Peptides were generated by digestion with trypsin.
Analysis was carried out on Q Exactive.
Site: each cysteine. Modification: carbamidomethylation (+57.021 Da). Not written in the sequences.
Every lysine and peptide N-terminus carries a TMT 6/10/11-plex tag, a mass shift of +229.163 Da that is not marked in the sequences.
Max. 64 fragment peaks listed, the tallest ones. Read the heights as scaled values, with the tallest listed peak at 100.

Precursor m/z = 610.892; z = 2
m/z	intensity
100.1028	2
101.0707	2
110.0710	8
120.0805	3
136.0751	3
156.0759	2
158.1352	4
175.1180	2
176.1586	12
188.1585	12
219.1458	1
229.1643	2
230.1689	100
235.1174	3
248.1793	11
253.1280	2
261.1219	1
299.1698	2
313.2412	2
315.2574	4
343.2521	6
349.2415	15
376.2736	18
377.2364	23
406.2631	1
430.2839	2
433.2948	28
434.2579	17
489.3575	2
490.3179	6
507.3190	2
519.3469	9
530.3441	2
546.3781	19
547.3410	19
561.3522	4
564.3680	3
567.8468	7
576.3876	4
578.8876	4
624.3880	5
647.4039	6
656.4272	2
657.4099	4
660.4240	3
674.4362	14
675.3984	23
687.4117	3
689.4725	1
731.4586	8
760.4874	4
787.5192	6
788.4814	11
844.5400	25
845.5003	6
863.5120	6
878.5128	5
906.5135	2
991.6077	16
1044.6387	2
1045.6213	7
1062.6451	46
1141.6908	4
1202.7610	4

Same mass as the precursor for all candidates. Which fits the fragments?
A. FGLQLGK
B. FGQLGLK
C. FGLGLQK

Choose A, FGLQLGK.

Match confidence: very strong, 99%
Assigned peaks: 376.2736 [y1], 433.2948 [y2], 546.3781 [y3], 674.4362 [y4], 787.5192 [y5], 844.5400 [y6], 377.2364 [b1], 434.2579 [b2], 547.3410 [b3], 675.3984 [b4], 788.4814 [b5], 845.5003 [b6], 656.4272 [y4-H2O], 657.4099 [y4-NH3], 349.2415 [a1], 406.2631 [a2], 519.3469 [a3], 647.4039 [a4], 760.4874 [a5], 299.1698 [int(GLQ)], 101.0707 [immonium Q], 120.0805 [immonium F], 230.1689 [intact tag]